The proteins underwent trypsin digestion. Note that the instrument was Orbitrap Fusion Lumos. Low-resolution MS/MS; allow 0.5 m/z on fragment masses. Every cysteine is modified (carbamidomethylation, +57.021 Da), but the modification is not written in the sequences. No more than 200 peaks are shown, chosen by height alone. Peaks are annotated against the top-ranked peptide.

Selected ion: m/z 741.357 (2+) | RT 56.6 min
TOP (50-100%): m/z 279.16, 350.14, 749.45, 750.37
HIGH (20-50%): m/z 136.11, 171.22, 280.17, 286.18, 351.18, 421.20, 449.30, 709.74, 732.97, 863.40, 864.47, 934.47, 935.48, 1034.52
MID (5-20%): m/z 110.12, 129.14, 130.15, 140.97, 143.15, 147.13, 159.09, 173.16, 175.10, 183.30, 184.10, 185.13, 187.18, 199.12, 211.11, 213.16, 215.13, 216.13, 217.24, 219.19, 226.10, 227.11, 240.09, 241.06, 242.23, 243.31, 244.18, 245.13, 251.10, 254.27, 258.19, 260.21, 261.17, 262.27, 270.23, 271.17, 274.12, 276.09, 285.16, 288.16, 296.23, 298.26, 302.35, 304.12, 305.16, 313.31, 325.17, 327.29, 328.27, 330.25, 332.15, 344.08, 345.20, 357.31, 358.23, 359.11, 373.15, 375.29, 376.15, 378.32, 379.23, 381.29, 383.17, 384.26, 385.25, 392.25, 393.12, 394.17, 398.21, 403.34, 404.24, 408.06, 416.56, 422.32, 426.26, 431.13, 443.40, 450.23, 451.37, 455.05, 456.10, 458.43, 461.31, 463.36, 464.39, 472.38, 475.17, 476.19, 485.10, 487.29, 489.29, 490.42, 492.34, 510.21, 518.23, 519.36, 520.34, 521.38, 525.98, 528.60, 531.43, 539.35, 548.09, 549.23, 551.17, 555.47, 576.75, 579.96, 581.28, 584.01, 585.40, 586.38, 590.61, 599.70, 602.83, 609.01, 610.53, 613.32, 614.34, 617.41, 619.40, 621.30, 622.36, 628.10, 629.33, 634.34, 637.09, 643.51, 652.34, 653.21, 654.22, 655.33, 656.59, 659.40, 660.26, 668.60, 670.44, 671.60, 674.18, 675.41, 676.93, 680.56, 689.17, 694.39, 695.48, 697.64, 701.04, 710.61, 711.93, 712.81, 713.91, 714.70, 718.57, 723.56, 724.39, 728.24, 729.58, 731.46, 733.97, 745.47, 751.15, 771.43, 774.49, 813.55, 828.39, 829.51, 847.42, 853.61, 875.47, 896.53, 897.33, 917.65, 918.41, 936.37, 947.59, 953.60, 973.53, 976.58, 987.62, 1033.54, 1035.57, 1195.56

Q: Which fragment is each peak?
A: y7 at 749.45; b3 at 350.14; b2 at 279.16; a4 at 421.20; b4 at 449.30; y9 at 934.47; b3 M+1 at 351.18; y8 at 863.40; y3 at 261.17; a5 at 520.34; y6 at 652.34; y1-NH3 at 130.15; y1-H2O at 129.14; y10 at 1033.54; a2 at 251.10; y1 at 147.13; b4 M+1 at 450.23; b6 at 619.40; y4 at 392.25; y6-H2O at 634.34; b3-H2O at 332.15; b4-H2O at 431.13

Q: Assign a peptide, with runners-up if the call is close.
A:
- YDAVVANPPYMGGK (confidence 99%)

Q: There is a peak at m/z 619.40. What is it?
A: At m/z 619.40: b6, corresponding to the first 6 residues (YDAVVA), charge 1+.

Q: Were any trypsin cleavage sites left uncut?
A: No missed sites.

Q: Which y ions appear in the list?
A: y1, y3, y4, y6, y7, y8, y9 and y10.